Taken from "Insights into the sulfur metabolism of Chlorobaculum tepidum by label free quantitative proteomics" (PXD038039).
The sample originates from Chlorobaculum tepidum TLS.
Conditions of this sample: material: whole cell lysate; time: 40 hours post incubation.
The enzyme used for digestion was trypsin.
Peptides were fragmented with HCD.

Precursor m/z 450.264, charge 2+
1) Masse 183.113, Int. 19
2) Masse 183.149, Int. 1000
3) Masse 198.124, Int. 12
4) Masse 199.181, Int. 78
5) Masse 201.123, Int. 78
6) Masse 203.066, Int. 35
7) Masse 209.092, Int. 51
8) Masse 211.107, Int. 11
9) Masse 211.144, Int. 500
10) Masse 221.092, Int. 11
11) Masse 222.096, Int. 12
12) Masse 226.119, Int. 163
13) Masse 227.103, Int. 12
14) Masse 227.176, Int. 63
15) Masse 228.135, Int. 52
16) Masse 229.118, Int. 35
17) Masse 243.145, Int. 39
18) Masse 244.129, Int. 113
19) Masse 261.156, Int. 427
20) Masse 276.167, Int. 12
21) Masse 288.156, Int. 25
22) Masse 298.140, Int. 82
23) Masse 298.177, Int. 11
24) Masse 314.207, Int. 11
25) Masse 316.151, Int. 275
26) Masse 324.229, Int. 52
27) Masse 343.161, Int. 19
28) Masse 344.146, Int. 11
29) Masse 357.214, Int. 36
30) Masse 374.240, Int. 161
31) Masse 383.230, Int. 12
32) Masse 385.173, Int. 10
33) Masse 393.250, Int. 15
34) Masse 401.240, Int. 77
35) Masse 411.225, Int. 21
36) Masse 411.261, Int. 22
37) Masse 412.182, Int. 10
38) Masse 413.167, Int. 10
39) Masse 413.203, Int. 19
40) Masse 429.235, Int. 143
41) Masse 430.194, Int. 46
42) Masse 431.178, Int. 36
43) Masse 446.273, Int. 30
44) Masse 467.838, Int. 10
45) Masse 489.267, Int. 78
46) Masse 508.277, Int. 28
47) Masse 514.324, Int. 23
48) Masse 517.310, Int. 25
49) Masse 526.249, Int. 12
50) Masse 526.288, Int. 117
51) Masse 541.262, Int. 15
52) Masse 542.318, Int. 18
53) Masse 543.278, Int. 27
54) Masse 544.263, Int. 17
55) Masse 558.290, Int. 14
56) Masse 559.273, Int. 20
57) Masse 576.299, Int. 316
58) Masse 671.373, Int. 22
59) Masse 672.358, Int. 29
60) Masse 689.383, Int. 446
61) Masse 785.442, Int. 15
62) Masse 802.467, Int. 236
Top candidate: ILSPDLNK (confidence 99%)
Mods: none | Intensity explained: 23% | Bond coverage: 5 of 7 | Protein's organism: Chlorobaculum tepidum | Residues whose order the peaks leave open: N7-K8
Identified fragments: 261.156: y2, 374.240: y3, 489.267: y4, 227.176: b2, 314.207: b3, 411.261: b4, 526.288: b5, 243.145: y2-18, 244.129: y2-17, 357.214: y3-17, 393.250: b4-18, 508.277: b5-18, 199.181: a2, 298.177: internal LSP, 343.161: internal DLN, 413.203: internal LSPD